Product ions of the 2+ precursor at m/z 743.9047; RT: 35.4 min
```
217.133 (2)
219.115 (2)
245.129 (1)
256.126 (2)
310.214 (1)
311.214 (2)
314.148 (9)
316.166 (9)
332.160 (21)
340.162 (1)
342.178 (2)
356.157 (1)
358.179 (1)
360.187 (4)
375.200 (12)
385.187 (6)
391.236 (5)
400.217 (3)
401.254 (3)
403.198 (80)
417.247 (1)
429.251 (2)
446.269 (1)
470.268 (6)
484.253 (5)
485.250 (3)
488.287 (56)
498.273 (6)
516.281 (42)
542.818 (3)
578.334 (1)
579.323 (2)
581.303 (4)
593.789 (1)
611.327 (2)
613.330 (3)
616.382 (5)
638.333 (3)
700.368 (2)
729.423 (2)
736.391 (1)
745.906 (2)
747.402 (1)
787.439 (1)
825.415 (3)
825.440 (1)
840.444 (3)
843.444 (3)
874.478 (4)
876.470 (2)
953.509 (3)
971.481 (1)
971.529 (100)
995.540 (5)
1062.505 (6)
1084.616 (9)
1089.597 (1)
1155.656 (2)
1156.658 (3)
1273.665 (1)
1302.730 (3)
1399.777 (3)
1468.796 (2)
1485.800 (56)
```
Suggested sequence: SPFAIPSGNKPPFK (confidence 99%)
PTMs: none
Chemical formula: C71H107N17O18
Theoretical neutral mass: 1485.7980 Da
Explained intensity: 76%
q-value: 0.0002
Organism: Caulobacter vibrioides
Observed mass: 1485.795 Da
Order not shown by the fragments: G8-N9, P12-K14
Peak labels: 391.24 [y(3) +PFK] | 488.29 [y(4) +P] | 616.38 [y(5) +K] | 787.44 [y(7) +GN] | 874.48 [y(8) +S] | 971.53 [y(9) +P] | 1084.62 [y(10) +I] | 542.82 [y(10)++] | 1155.66 [y(11) +A] | 578.33 [y(11)++] | 1302.73 [y(12) +F] | 1399.78 [y(13) +P] | 332.16 [b(3) +SPF] | 403.20 [b(4) +A] | 516.28 [b(5) +I] | 613.33 [b(6) +P] | 700.37 [b(7) +S] | 953.51 [y(9)-H2O] | 314.15 [b(3)-H2O] | 385.19 [b(4)-H2O] | 498.27 [b(5)-H2O] | 375.20 [a(4)] | 217.13 [int PF-CO] | 245.13 [int PF] | 316.17 [int PFA] | 356.16 [int PSGN] | 429.25 [int PFAI] | 484.25 [int PSGNK] | 581.30 [int PSGNKP] | 1156.66 [y(11) 13C]

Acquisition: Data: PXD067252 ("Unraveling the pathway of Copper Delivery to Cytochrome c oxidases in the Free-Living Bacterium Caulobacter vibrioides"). Material from Caulobacter vibrioides NA1000 was analysed. Conditions of this sample: strain: NA1000; material: whole cells. The protease used was trypsin. Data were collected on timsTOF Pro.